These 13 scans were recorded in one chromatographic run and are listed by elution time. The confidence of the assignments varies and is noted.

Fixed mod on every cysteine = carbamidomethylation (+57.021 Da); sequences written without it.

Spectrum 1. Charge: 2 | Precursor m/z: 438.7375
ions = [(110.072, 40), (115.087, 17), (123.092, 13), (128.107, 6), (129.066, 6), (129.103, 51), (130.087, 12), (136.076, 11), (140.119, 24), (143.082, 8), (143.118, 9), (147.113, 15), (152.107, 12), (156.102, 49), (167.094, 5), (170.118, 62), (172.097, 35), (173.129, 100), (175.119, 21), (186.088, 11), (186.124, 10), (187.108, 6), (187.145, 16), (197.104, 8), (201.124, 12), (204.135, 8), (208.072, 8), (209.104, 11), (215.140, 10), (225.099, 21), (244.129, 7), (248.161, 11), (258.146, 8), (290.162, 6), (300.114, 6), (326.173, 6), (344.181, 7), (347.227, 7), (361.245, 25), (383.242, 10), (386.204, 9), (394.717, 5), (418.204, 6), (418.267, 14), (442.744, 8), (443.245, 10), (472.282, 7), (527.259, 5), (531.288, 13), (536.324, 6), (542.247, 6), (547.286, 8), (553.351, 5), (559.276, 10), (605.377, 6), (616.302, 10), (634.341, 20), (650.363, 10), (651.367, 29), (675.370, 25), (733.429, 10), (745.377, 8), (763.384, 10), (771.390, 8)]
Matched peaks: y1-18 129.103 | y1-17 130.087 | y1 147.113 | y2-18 186.124 | y2-17 187.108 | y2 204.135 | a2 215.140 | y3 418.267 | y5 634.341 | y6-18 745.377 | y6 763.384
Top hit: IESEK(hib)GK (confidence 40%)

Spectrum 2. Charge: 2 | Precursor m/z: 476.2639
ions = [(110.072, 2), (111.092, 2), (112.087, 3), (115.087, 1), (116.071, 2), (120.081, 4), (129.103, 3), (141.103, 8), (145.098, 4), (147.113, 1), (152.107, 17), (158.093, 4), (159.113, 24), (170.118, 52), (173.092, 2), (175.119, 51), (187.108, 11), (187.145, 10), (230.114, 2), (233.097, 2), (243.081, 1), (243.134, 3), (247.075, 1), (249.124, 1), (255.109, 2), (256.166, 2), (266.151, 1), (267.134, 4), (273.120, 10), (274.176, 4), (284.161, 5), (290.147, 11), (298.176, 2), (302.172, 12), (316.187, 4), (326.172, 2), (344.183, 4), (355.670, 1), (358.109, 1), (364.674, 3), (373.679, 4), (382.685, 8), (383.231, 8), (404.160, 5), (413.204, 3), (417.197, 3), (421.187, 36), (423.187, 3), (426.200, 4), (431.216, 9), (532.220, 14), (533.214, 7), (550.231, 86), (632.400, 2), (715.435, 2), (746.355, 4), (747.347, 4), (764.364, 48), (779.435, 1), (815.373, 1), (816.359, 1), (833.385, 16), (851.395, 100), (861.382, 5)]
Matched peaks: none
Top hit: not identified

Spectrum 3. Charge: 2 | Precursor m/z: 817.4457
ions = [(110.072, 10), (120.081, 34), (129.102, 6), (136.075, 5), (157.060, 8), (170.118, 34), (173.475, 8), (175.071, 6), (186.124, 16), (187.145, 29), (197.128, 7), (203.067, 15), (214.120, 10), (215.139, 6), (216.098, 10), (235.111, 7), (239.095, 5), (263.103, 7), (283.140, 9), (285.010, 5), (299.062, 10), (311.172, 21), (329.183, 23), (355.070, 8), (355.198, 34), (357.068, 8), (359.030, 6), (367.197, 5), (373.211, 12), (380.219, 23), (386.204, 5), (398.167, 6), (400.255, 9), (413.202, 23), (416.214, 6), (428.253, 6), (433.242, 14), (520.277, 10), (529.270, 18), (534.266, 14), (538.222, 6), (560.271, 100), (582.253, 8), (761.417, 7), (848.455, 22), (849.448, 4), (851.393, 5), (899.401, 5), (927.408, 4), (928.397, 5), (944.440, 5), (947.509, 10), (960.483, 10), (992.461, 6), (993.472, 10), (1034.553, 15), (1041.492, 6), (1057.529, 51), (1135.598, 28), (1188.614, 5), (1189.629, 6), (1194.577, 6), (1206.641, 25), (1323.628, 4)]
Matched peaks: y1-18 129.102 | a2 187.145 | b2-18 197.128 | b2 215.139 | b3-18 311.172 | b3 329.183 | internal TNVA 386.204 | a4 400.255 | y4-17 416.214 | b4 428.253 | y4 433.242 | y6 761.417 | y7 848.455 | y8 947.509 | y9 1034.553 | y10 1135.598 | y11-18 1188.614 | y11-17 1189.629 | y11 1206.641
Top hit: LTNVATSVSNK(hib)SQAK (confidence 90%)

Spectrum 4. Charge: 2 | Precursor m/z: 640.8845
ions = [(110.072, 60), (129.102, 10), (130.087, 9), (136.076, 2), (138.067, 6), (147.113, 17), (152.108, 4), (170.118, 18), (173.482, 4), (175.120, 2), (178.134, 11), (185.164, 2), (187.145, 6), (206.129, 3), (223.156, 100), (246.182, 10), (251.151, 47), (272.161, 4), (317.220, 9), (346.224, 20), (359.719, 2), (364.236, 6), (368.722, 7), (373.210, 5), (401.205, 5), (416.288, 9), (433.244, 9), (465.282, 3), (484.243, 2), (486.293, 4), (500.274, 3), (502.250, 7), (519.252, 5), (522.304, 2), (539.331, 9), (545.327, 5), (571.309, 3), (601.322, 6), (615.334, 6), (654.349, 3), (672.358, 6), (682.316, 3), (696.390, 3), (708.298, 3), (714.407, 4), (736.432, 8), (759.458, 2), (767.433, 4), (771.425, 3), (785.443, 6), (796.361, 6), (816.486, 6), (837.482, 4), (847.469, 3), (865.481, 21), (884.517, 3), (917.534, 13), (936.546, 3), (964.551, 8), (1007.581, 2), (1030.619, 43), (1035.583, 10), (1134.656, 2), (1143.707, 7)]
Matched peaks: immonium H 110.072 | y1-18 129.102 | y1-17 130.087 | y1 147.113 | a2 223.156 | y2 246.182 | b2 251.151 | internal GK(hib) 272.161 | y3 317.220 | b3-18 346.224 | b6-18(2+) 359.719 | b3 364.236 | b6(2+) 368.722 | internal TGK(hib) 373.210 | internal GK(hib)E 401.205 | y4 416.288 | b7(2+) 433.244 | b4 465.282 | internal LTGK(hib) 486.293 | internal GK(hib)EV 500.274 | internal TGK(hib)E 502.250 | b5 522.304 | y5 545.327 | b6 736.432 | y6 759.458 | y7 816.486 | a7 837.482 | b7-18 847.469 | b7 865.481 | y8 917.534 | b8 964.551 | y9 1030.619 | b9 1035.583 | b10 1134.656 | y10 1143.707
Top hit: HILTGK(hib)EVAVK (confidence 90%)

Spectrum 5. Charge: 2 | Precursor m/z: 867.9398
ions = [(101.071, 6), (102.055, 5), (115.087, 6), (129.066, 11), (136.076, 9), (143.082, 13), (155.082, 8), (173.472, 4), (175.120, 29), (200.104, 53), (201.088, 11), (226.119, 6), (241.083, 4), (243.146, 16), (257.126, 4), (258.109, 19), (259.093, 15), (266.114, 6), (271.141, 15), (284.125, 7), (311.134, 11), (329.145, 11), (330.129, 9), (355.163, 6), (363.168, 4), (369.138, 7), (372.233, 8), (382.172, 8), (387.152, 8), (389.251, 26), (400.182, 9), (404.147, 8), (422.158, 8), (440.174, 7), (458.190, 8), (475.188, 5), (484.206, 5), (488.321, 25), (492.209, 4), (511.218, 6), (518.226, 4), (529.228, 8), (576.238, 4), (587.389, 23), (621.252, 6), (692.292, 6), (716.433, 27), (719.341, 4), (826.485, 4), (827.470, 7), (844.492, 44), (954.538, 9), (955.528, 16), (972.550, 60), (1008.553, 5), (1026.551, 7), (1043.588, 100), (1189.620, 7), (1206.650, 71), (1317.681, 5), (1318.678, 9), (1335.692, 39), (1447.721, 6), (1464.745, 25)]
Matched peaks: immonium Q 101.071 | immonium E 102.055 | a2 115.087 | internal AG 129.066 | immonium Y 136.076 | b2 143.082 | y1 175.120 | b3 200.104 | internal AE 201.088 | internal EE-18 241.083 | a4 243.146 | internal QQ 257.126 | internal QE 258.109 | internal EE 259.093 | b4 271.141 | internal AGAE 329.145 | internal AEE 330.129 | internal YAQ 363.168 | b5-18 382.172 | internal GAEE 387.152 | y2 389.251 | b5 400.182 | internal EEY-18 404.147 | internal EEY 422.158 | y3 488.321 | internal EYAQ 492.209 | b6-18 511.218 | b6 529.228 | y4 587.389 | b7 692.292 | y5 716.433 | y6-18 826.485 | y6-17 827.470 | y6 844.492 | y7-18 954.538 | y7-17 955.528 | y7 972.550 | y8 1043.588 | y9-17 1189.620 | y9 1206.650 | y10-18 1317.681 | y10-17 1318.678 | y10 1335.692 | y11-17 1447.721 | y11 1464.745
Top hit: AAGAEEYAQQEVVK(hib)R (confidence 90%)

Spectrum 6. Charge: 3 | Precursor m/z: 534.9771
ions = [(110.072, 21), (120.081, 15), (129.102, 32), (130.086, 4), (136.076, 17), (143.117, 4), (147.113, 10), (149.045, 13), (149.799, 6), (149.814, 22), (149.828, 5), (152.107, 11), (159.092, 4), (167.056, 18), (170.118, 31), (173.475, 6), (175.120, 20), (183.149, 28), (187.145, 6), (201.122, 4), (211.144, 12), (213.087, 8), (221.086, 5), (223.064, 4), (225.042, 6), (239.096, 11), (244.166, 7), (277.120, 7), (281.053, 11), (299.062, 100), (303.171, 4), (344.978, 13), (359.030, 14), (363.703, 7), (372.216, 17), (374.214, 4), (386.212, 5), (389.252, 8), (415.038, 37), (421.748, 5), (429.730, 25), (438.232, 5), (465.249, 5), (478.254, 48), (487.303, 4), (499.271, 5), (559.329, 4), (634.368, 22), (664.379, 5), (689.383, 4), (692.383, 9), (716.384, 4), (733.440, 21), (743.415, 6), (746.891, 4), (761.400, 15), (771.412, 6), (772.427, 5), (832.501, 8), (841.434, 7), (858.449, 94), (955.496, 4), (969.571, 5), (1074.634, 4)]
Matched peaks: immonium H 110.072 | immonium F 120.081 | y1 175.120 | y3 374.214 | b6(2+) 386.212 | y4 487.303 | b5 634.368 | y11(2+) 664.379 | y6 733.440 | b6 771.412 | y7 832.501 | b8 969.571
Top hit: KFSGK(hib)HVVFIAQR (confidence 70%)

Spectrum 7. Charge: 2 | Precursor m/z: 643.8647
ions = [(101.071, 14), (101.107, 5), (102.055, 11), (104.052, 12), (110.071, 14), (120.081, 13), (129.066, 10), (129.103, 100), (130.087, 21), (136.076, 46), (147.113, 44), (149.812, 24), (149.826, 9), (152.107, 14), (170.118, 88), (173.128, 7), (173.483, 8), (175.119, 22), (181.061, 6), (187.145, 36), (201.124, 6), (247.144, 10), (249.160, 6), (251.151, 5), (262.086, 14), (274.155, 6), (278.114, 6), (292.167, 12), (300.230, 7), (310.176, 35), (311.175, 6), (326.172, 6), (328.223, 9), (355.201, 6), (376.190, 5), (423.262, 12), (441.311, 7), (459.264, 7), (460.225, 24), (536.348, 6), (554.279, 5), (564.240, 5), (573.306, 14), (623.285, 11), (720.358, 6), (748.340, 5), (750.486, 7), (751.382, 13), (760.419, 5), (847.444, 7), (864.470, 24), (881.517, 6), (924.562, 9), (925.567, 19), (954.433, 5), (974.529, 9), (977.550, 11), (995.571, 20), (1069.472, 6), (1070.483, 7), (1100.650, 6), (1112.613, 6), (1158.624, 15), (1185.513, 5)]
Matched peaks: a1 101.107 | immonium M 104.052 | y1-18 129.103 | y1-17 130.087 | immonium Y 136.076 | y1 147.113 | b2-18 274.155 | b2 292.167 | y2 310.176 | b5(2+) 376.190 | y3 423.262 | internal K(hib)LI 441.311 | internal MK(hib)L 459.264 | internal NMK(hib) 460.225 | y4 536.348 | internal NMK(hib)L 573.306 | internal YNMK(hib) 623.285 | y5 750.486 | b5 751.382 | b6-17 847.444 | b6 864.470 | y6 881.517 | b7 977.550 | y7 995.571 | y8 1158.624
Top hit: KYNMK(hib)LIYK (confidence 90%)

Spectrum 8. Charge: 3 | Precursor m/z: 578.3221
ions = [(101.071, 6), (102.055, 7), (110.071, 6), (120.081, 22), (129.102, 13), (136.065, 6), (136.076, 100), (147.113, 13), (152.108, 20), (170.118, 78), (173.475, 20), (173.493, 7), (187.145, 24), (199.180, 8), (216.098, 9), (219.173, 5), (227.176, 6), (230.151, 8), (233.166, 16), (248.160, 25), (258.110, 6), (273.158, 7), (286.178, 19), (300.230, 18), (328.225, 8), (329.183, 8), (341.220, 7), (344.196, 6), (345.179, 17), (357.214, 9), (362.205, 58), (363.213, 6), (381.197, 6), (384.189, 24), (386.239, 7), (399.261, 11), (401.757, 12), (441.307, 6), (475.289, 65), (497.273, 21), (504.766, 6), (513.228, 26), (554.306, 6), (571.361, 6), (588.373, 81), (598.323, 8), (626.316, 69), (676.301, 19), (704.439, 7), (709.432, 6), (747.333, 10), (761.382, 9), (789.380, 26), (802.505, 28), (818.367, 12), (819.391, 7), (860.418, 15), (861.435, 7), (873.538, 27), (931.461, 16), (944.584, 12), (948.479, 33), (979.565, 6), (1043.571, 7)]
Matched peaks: immonium Q 101.071 | immonium E 102.055 | y1-18 129.102 | immonium Y 136.076 | y1 147.113 | internal II-28 199.180 | internal NT 216.098 | internal II 227.176 | y2-18 230.151 | y2 248.160 | internal QE 258.110 | y5-17(2+) 286.178 | internal K(hib)I-28 300.230 | internal K(hib)I 328.225 | internal INT 329.183 | internal IIN 341.220 | y3-18 344.196 | y3-17 345.179 | internal AAK(hib) 357.214 | y3 362.205 | internal PTGQ 384.189 | internal AK(hib)I 399.261 | y6(2+) 401.757 | internal K(hib)II 441.307 | y4 475.289 | b5 497.273 | internal PTGQE 513.228 | y5 588.373 | a6 598.323 | b6 626.316 | a7 761.382 | b7 789.380 | y6 802.505 | b8 860.418 | y7 873.538 | b9 931.461 | y8 944.584
Top hit: IPTGQEYAAK(hib)IINTK (confidence 90%)

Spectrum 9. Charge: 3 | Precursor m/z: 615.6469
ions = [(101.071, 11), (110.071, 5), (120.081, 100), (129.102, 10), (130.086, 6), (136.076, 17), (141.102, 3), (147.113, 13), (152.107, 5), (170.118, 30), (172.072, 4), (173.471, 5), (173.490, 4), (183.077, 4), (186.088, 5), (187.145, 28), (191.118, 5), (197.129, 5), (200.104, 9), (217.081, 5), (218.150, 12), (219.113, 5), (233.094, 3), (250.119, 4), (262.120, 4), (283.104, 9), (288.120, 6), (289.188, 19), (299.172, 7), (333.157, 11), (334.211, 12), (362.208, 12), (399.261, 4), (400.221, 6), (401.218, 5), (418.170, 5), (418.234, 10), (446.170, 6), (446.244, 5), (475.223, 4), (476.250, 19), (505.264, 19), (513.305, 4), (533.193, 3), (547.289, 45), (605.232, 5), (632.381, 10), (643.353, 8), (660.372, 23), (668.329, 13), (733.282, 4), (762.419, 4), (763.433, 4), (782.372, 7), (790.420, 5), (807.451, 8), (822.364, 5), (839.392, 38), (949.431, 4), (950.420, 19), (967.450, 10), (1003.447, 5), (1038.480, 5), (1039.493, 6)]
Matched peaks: immonium Q 101.071 | immonium F 120.081 | y1-18 129.102 | y1-17 130.086 | immonium Y 136.076 | y1 147.113 | internal GN 172.072 | internal NA 186.088 | a1 187.145 | internal FA-28 191.118 | internal AQ 200.104 | internal SE 217.081 | y2 218.150 | internal FA 219.113 | internal FN 262.120 | internal SEA 288.120 | y3 289.188 | internal NAL 299.172 | internal FNA 333.157 | a2 334.211 | b2 362.208 | y4-18 400.221 | y4 418.234 | internal FNAL 446.244 | y9-18(2+) 475.223 | b3 476.250 | y5 505.264 | b4 547.289 | a5 632.381 | b5-17 643.353 | b5 660.372 | y6 668.329 | y7 782.372 | b6-17 790.420 | y8-17 822.364 | y8 839.392 | y9-18 949.431 | y9-17 950.420 | y9 967.450 | y10 1038.480
Top hit: K(hib)FNALFAQGNYSEAAK (confidence 90%)

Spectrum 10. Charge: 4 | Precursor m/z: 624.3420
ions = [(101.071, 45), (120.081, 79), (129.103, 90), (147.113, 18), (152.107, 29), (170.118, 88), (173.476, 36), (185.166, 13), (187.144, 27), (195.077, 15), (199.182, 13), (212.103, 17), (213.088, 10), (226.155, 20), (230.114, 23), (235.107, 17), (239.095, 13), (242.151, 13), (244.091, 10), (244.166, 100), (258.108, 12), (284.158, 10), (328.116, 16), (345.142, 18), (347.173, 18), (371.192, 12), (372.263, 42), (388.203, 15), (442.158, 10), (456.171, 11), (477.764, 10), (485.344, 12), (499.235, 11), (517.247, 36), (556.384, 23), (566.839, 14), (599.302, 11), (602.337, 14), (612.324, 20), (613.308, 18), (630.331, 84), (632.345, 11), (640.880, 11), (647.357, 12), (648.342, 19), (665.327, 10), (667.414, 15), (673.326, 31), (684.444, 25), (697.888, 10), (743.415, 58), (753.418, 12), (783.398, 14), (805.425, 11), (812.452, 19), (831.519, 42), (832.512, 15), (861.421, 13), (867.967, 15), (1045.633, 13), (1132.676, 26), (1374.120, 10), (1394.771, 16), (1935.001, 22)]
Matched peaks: immonium Q 101.071 | immonium F 120.081 | y1-18 129.103 | y1 147.113 | internal QT-18 212.103 | y2-18 226.155 | internal QT 230.114 | internal FS 235.107 | internal LQ 242.151 | y2 244.166 | internal QE 258.108 | internal TQD 345.142 | internal FQA 347.173 | internal QEL 371.192 | y3 372.263 | b3 388.203 | b8-18(2+) 477.764 | y4 485.344 | b4-18 499.235 | b4 517.247 | y5 556.384 | y9(2+) 566.839 | b10-18(2+) 599.302 | a5 602.337 | b5-18 612.324 | b5-17 613.308 | b5 630.331 | y6-17 667.414 | b11-17(2+) 673.326 | y6 684.444 | y11(2+) 697.888 | b6 743.415 | y13(2+) 812.452 | y7 831.519 | y14-17(2+) 867.967 | y8 1045.633 | y9 1132.676 | y11 1394.771
Top hit: KMQELLQTQDFSK(hib)FQALKPK (confidence 90%)

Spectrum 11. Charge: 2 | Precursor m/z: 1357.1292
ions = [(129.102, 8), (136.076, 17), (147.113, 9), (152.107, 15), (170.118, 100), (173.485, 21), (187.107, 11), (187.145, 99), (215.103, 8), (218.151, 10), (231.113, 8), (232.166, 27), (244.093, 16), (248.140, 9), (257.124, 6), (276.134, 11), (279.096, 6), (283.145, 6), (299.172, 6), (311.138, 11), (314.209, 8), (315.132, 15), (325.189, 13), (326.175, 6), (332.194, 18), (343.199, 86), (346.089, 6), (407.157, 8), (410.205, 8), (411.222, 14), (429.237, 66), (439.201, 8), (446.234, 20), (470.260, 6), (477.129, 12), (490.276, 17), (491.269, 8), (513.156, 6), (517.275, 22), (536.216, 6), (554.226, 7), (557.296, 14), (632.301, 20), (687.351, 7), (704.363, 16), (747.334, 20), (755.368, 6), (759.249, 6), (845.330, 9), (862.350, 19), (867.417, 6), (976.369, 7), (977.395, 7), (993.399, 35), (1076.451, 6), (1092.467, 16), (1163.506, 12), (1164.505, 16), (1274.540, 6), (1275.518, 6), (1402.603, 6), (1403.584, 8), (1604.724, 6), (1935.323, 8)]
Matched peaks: y1-18 129.102 | immonium Y 136.076 | y1 147.113 | a2 187.107 | b2 215.103 | y2 218.151 | internal QAV 299.172 | internal DQA 315.132 | y3 332.194 | internal DDD 346.089 | internal YDQ 407.157 | b3-18 411.222 | b3 429.237 | internal QFY 439.201 | y4 446.234 | internal MDDD 477.129 | y5 517.275 | internal QFYD 554.226 | b4 557.296 | y6 632.301 | b5 704.363 | y7 747.334 | y8-17 845.330 | y8 862.350 | b6 867.417 | y9-17 976.369 | y9 993.399 | y10 1092.467 | y11 1163.506 | y11 iso1 1164.505 | y12-17 1274.540 | y13-17 1402.603
Top hit: DVK(hib)QFYDQALQQAVMDDDANNAK (confidence 90%)

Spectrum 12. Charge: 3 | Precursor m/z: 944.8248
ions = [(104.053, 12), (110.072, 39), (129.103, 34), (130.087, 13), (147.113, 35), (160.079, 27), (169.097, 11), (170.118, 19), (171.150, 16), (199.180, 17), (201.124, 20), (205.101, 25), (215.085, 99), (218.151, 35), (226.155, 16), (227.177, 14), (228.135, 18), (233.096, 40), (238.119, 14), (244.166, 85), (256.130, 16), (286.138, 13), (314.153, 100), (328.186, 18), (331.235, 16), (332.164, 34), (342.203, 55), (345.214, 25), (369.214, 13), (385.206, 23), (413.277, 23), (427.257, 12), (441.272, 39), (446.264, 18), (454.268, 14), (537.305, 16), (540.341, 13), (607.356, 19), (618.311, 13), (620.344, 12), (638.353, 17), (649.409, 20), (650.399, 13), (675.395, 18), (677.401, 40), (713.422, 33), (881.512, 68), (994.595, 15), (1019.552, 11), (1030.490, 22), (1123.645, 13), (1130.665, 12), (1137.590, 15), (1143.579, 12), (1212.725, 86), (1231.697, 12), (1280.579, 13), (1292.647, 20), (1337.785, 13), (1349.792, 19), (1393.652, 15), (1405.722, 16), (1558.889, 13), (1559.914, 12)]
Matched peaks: immonium M 104.053 | immonium H 110.072 | y1-18 129.103 | y1-17 130.087 | y1 147.113 | internal PA 169.097 | internal TV 201.124 | a2 205.101 | b2-18 215.085 | y2-18 226.155 | internal VQ 228.135 | b2 233.096 | internal APS-18 238.119 | y2 244.166 | internal APS 256.130 | internal LGD 286.138 | b3-18 314.153 | y3-17 328.186 | b3 332.164 | y3 345.214 | internal PSAL 369.214 | y4-17 441.272 | internal PAPSAL 537.305 | y7 713.422 | y9 881.512 | y10 994.595 | y11 1123.645 | y20(2+) 1137.590
Top hit: MTVVQSYLGDTHYK(hib)EIPAPSALTPK (confidence 40%)

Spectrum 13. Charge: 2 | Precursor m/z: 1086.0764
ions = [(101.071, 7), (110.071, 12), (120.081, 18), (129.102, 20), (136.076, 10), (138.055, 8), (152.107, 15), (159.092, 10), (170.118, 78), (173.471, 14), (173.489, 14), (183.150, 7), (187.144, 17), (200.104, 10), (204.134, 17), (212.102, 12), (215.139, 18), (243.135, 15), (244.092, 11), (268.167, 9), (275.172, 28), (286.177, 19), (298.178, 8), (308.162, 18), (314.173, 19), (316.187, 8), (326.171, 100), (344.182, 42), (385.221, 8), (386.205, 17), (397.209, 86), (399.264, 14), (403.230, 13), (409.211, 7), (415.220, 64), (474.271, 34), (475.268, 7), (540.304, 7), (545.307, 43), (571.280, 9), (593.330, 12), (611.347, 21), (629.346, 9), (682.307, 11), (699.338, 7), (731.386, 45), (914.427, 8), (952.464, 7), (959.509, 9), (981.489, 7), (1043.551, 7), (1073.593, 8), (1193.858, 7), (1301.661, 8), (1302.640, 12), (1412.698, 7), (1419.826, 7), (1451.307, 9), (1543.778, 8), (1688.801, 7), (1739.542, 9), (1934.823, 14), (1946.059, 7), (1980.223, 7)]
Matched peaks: immonium Q 101.071 | y1-18 129.102 | immonium W 159.092 | internal LT-28 187.144 | internal AQ 200.104 | y2 204.134 | internal LT 215.139 | internal QD 244.092 | y3 275.172 | internal K(hib)A 286.177 | a2 316.187 | b2-18 326.171 | b2 344.182 | y4-18 385.221 | y4-17 386.205 | b3-18 397.209 | internal K(hib)AL 399.264 | y4 403.230 | b3 415.220 | y5 474.271 | y6 545.307 | b5-18 611.347 | b5 629.346 | y7 731.386 | y12 1301.661 | y13-17 1412.698
Top hit: EK(hib)ALTLQDLDNIWAAQAGK (confidence 90%)

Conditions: The sample derives from Mus musculus. The digesting enzyme was trypsin. Tandem mass spectra were obtained on Q Exactive Plus by means of HCD fragmentation.